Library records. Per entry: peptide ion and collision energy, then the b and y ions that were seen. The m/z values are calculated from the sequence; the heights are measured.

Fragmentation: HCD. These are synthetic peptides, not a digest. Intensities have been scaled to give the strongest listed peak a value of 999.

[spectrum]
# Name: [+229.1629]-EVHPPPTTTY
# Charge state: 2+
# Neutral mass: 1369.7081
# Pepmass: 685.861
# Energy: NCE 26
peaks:
283.129 : 20 "y2"
359.213 : 30 "b1"
395.226 : 20 "b5++"
458.281 : 100 "b2"
494.277 : 50 "b7++"
544.801 : 40 "b8++"
582.277 : 40 "y5"
595.340 : 999 "b3"
679.330 : 160 "y6"
692.393 : 60 "b4"
776.383 : 569 "y7"

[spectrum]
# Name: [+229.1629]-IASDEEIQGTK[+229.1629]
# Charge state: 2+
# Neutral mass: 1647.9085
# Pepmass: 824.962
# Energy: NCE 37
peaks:
343.254 : 959 "b1"
376.276 : 659 "y1"
414.291 : 519 "b2"
477.323 : 270 "y2"
501.323 : 200 "b3"
534.345 : 839 "y3"
616.350 : 909 "b4"
662.403 : 559 "y4"
745.393 : 410 "b5"
775.488 : 330 "y5"
874.436 : 999 "b6"
904.530 : 170 "y6"
987.520 : 390 "b7"
1033.573 : 270 "y7"
1115.578 : 250 "b8"
1148.600 : 80 "y8"
1172.600 : 80 "b9"
1235.632 : 160 "y9"
1273.647 : 50 "b10"
1306.669 : 300 "y10"

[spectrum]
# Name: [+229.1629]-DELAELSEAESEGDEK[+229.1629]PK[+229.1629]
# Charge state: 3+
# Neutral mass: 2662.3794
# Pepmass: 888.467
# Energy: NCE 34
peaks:
345.197 : 220 "b1"
376.276 : 90 "y1"
415.797 : 340 "y3++"
473.328 : 679 "y2"
474.240 : 290 "b2"
480.318 : 999 "y4++"
537.832 : 60 "y5++"
566.342 : 300 "y6++"
587.324 : 200 "b3"
630.864 : 50 "y7++"
658.361 : 180 "b4"
674.380 : 210 "y8++"
738.901 : 60 "y9++"
774.419 : 140 "y10++"
787.404 : 300 "b5"
830.586 : 40 "y3"
838.941 : 50 "y11++"
882.457 : 410 "y12++"
900.488 : 170 "b6"
938.999 : 80 "y13++"
959.629 : 40 "y4"
987.520 : 60 "b7"
1003.520 : 40 "y14++"
1039.039 : 70 "y15++"
1074.656 : 20 "y5"
1095.581 : 60 "y16++"
1096.036 : 170 "b16++"
1116.562 : 70 "b8"
1131.677 : 60 "y6"
1160.102 : 40 "y17++"
1187.599 : 40 "b9"
1260.720 : 20 "y7"
1316.642 : 40 "b10"
1347.752 : 30 "y8"
1476.795 : 10 "y9"
1532.717 : 10 "b12"
1704.765 : 10 "b14"

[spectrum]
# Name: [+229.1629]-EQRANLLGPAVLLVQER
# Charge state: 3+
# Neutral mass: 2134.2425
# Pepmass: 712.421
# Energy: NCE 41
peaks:
175.119 : 490 "y1"
322.190 : 80 "b3++"
359.213 : 90 "b1"
414.730 : 260 "b5++"
432.220 : 90 "y3"
471.272 : 180 "b6++"
487.271 : 80 "b2"
527.814 : 130 "b7++"
531.289 : 170 "y4"
556.325 : 380 "b8++"
604.851 : 170 "b9++"
640.370 : 949 "b10++"
644.373 : 350 "y5"
689.904 : 999 "b11++"
746.446 : 599 "b12++"
746.946 : 460 "y14++"
757.457 : 589 "y6"
802.988 : 150 "b13++"
828.453 : 100 "b5"
856.525 : 390 "y7"
889.026 : 250 "y16++"
927.562 : 260 "y8"
941.537 : 120 "b6"
981.073 : 120 "b16++"
1024.615 : 410 "y9"
1054.621 : 120 "b7"
1081.636 : 879 "y10"
1111.642 : 150 "b8"
1194.720 : 290 "y11"
1279.732 : 40 "b10"
1307.805 : 50 "y12"
1378.800 : 50 "b11"
1421.848 : 70 "y13"
1492.885 : 110 "y14"

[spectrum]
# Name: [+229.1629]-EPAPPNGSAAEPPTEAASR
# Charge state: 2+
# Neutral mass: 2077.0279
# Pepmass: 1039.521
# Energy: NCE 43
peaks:
175.119 : 140 "y1"
262.151 : 40 "y2"
333.188 : 40 "y3"
359.213 : 689 "b1"
404.225 : 210 "y4"
456.266 : 380 "b2"
527.303 : 320 "b3"
533.268 : 40 "y5"
550.273 : 20 "y11++"
624.355 : 30 "b4"
634.315 : 20 "y6"
731.368 : 70 "y7"
776.374 : 100 "y16++"
828.421 : 999 "y8"
957.464 : 60 "y9"
1028.501 : 60 "y10"
1050.542 : 10 "b9"
1099.538 : 40 "y11"
1121.579 : 20 "b10"
1186.570 : 30 "y12"
1243.591 : 50 "y13"
1250.621 : 10 "b11"
1357.634 : 40 "y14"
1454.687 : 70 "y15"
1551.740 : 40 "y16"
1719.830 : 40 "y18"

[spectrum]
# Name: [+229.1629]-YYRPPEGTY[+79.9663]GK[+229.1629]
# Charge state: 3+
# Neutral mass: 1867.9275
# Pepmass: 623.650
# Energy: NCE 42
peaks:
338.667 : 30 "y3++"
356.703 : 310 "b3++"
376.276 : 410 "y1"
389.191 : 140 "y4++"
393.234 : 999 "b1"
405.229 : 130 "b4++"
417.702 : 50 "y5++"
433.297 : 889 "y2"
453.755 : 80 "b5++"
482.223 : 50 "y6++"
518.277 : 440 "b6++"
530.749 : 120 "y7++"
546.787 : 140 "b7++"
556.297 : 689 "b2"
579.276 : 380 "y8++"
676.327 : 340 "y3"
712.398 : 250 "b3"
718.826 : 50 "b9++"
738.858 : 90 "y10++"
747.337 : 70 "b10++"
777.375 : 230 "y4"
834.396 : 490 "y5"
1035.546 : 70 "b6"
1060.491 : 110 "y7"
1092.568 : 50 "b7"
1157.544 : 120 "y8"
1476.709 : 80 "y10"

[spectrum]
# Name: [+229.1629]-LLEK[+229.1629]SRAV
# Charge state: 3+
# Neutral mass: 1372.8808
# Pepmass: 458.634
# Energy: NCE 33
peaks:
118.086 : 221 "y1"
189.123 : 246 "y2"
343.254 : 376 "b1"
345.224 : 52 "y3"
395.261 : 480 "y5++"
432.257 : 52 "y4"
456.338 : 298 "b2"
459.782 : 143 "y6++"
471.823 : 999 "b4++"
515.339 : 467 "b5++"
516.324 : 610 "y7++"
585.381 : 947 "b3"

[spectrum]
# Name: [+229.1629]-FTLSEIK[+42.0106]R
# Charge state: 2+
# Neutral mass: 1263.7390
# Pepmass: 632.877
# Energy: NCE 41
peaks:
175.119 : 999 "y1"
345.224 : 150 "y2"
377.239 : 390 "b1"
458.309 : 360 "y3"
478.286 : 400 "b2"
587.351 : 60 "y4"
591.370 : 280 "b3"
674.383 : 190 "y5"
678.402 : 350 "b4"
787.467 : 140 "y6"
807.445 : 839 "b5"
888.515 : 300 "y7"
920.529 : 190 "b6"

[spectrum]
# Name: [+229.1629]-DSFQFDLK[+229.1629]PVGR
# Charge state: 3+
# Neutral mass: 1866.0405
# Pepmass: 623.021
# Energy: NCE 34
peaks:
175.119 : 110 "y1"
232.140 : 40 "y2"
345.197 : 130 "b1"
393.263 : 40 "y5++"
428.262 : 200 "y4"
432.229 : 70 "b2"
449.805 : 999 "y6++"
507.319 : 30 "y7++"
579.298 : 80 "b3"
580.853 : 20 "y8++"
644.882 : 20 "y9++"
707.356 : 110 "b4"
718.417 : 30 "y10++"
720.400 : 290 "b8++"
761.933 : 100 "y11++"
768.927 : 10 "b9++"
785.519 : 20 "y5"
818.461 : 20 "b10++"
846.972 : 80 "b11++"
854.425 : 20 "b5"
898.604 : 20 "y6"
969.452 : 250 "b6"
1013.630 : 10 "y7"
1082.536 : 10 "b7"

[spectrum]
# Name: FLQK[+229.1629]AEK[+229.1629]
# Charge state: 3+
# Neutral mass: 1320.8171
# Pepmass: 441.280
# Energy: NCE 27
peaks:
261.160 : 130 "b2"
373.742 : 90 "b4++"
376.276 : 220 "y1"
389.218 : 20 "b3"
467.310 : 629 "y4++"
505.318 : 240 "y2"
531.340 : 999 "y5++"
576.355 : 370 "y3"
587.882 : 110 "y6++"

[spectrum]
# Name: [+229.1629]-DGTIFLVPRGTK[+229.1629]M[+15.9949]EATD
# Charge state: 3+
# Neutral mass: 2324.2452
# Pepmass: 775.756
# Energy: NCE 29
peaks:
345.197 : 500 "b1"
763.419 : 999 "b5"
876.503 : 500 "b6"

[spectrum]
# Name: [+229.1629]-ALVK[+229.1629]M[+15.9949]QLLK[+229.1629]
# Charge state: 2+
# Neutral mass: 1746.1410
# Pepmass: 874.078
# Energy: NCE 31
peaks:
301.207 : 330 "b1"
376.276 : 999 "y1"
414.291 : 460 "b2"
435.812 : 30 "b4++"
489.360 : 400 "y2"
513.360 : 480 "b3"
573.359 : 60 "b6++"
602.444 : 200 "y3"
617.901 : 110 "y6++"
629.901 : 180 "b7++"
667.436 : 100 "y7++"
686.444 : 280 "b8++"
723.978 : 310 "y8++"
730.502 : 190 "y4"
870.618 : 490 "b4"
877.538 : 170 "y5"
1017.653 : 80 "b5"
1145.712 : 110 "b6"
1234.796 : 230 "y6"
1258.796 : 190 "b7"
1333.864 : 120 "y7"
1371.880 : 310 "b8"
1446.948 : 110 "y8"

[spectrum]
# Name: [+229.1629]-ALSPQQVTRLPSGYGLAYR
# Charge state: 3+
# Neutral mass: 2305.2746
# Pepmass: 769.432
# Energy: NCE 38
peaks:
175.119 : 999 "y1"
301.207 : 589 "b1"
338.182 : 100 "y2"
409.219 : 100 "y3"
414.291 : 420 "b2"
492.251 : 30 "y9++"
501.323 : 989 "b3"
579.325 : 110 "y5"
605.859 : 130 "b9++"
662.401 : 60 "b10++"
677.367 : 40 "y12++"
726.435 : 370 "b5"
742.388 : 60 "y6"
782.954 : 110 "b13++"
799.410 : 120 "y7"
854.493 : 230 "b6"
864.486 : 100 "b14++"
886.442 : 130 "y8"
892.996 : 240 "b15++"
903.487 : 160 "y16++"
947.003 : 60 "y17++"
949.539 : 100 "b16++"
953.562 : 80 "b7"
983.495 : 679 "y9"
985.057 : 50 "b17++"
1003.545 : 110 "y18++"
1054.609 : 50 "b8"
1066.589 : 90 "b18++"
1096.579 : 230 "y10"

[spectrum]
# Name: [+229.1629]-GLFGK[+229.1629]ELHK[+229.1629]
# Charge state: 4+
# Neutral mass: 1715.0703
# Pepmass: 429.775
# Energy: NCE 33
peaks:
257.171 : 460 "y2++"
287.192 : 20 "b1"
313.713 : 110 "y3++"
376.276 : 539 "y1"
390.585 : 10 "y6+++"
400.276 : 190 "b2"
439.608 : 10 "y7+++"
447.608 : 40 "b8+++"
481.315 : 430 "b5++"
513.335 : 390 "y2"
545.837 : 999 "b6++"
547.344 : 60 "b3"
556.863 : 10 "y5++"
585.374 : 50 "y6++"
602.379 : 320 "b7++"
604.366 : 20 "b4"
626.419 : 40 "y3"
658.908 : 10 "y7++"
670.908 : 10 "b8++"
755.461 : 10 "y4"